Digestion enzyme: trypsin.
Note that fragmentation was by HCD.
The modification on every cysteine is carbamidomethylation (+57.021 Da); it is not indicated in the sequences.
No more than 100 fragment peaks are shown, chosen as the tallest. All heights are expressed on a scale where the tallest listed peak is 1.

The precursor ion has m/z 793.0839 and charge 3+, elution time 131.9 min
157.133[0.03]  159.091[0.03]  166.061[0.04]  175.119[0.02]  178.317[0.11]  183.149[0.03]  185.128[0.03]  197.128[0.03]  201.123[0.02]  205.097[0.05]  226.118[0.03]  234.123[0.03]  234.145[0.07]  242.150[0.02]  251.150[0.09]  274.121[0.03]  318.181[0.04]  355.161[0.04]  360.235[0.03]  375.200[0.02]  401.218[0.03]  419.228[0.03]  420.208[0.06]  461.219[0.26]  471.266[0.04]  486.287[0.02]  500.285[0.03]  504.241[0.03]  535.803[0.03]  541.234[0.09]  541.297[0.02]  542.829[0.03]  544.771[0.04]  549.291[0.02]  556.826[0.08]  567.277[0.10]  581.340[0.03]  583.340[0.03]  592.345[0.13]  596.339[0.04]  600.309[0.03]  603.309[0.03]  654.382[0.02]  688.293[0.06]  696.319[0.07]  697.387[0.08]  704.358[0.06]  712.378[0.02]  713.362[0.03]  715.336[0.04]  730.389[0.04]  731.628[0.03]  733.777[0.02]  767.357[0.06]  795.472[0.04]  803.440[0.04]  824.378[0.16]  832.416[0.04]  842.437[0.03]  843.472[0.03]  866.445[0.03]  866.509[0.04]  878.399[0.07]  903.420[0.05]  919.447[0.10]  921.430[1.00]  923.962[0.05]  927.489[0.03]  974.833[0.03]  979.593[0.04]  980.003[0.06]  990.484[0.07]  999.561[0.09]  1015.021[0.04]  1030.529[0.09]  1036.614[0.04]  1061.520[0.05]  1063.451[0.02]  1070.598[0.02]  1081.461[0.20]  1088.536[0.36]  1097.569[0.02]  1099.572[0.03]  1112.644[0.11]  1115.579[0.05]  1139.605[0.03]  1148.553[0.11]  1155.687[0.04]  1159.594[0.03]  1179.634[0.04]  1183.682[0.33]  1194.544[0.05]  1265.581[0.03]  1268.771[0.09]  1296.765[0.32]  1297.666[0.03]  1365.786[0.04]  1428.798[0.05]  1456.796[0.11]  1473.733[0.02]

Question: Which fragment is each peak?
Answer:
* 234.145 = y2
* 420.208 = y4
* 567.277 = y5
* 696.319 = y6
* 767.357 = y7
* 824.378 = y8
* 921.430 = y9
* 461.219 = y9^2+
* 1081.461 = y10
* 541.234 = y10^2+
* 1194.544 = y11
* 1265.581 = y12
* 980.003 = y18^2+
* 1030.529 = y19^2+
* 1115.579 = y21^2+
* 205.097 = b2
* 318.181 = b3
* 419.228 = b4
* 803.440 = b7
* 999.561 = b9
* 500.285 = b9^2+
* 1112.644 = b10
* 556.826 = b10^2+
* 1183.682 = b11
* 592.345 = b11^2+
* 1296.765 = b12
* 1456.796 = b13
* 903.420 = y9-H2O
* 1063.451 = y10-H2O
* 401.218 = b4-H2O
* 583.340 = b11-H2O^2+
* 1155.687 = a11
* 1268.771 = a12
* 1428.798 = a13
* 157.133 = internal-LA-CO
* 185.128 = internal-LA
* 197.128 = internal-PV
* 226.118 = internal-PGA
* 274.121 = internal-LC
* 355.161 = internal-PGAE

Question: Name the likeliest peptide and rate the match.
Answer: FGLTLDRPVLALCPGAEFGESK
Chance of being right: 90%
Further peaks fit a co-eluting peptide: QLFGGQVLGQSLSAASQTVEEAR (3+), giving y1 175.119, b2 242.150, y3 375.200, y4 504.241, y5 603.309, y6 704.358, b7 730.389, y7 832.416, b8 843.472, y8 919.447, y9 990.484, y10 1061.520, y11 1148.553